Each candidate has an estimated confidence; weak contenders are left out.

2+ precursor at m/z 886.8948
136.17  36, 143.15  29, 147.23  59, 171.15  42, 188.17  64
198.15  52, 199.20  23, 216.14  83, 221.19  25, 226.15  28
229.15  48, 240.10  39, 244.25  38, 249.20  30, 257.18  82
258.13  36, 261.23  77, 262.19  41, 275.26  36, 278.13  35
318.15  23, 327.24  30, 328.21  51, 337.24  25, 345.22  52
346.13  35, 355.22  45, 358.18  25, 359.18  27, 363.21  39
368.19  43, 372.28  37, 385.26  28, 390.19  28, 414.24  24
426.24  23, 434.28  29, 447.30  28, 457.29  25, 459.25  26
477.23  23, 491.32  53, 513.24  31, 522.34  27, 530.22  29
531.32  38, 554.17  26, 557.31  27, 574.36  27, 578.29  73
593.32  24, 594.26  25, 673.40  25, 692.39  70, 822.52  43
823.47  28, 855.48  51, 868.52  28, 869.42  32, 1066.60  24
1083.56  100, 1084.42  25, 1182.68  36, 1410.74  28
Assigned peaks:
147.23: y1
261.23: y2
390.19: y3
491.32: y4
578.29: y5
692.39: y6
855.48: y7
1083.56: y9
1182.68: y10
1410.74: y12
216.14: b2
363.21: b3
477.23: b4
1066.60: y9-NH3
198.15: b2-H2O
345.22: b3-H2O
459.25: b4-H2O
574.36: b5-NH3
673.40: b6-NH3
188.17: a2
136.17: imm(Y)
1084.42: y9 M+1
Top candidate: NTFNNVNNYNSTENK (almost certain, 99%)
Modifications: none
Monoisotopic mass: 1771.7762 Da
Precursor error: -0.6 ppm
Share of listed intensity explained: 43%
Bonds covered: 12 of 14
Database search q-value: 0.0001
Source protein: Protein RRP5 homolog (107964835, A0A7M7IIN5)
Protein's organism: Apis mellifera
Observed mass: 1771.775 Da
Order not shown by the fragments: N1-T2

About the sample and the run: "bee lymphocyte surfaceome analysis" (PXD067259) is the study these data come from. Taxon: Apis mellifera. The sample: material: hemocytes; extract: cell-surface tryptic shaving peptides. The peptides result from digestion with trypsin. Fragmentation: HCD; instrument: Orbitrap Exploris 240. Fragment m/z values are accurate only to about 0.5.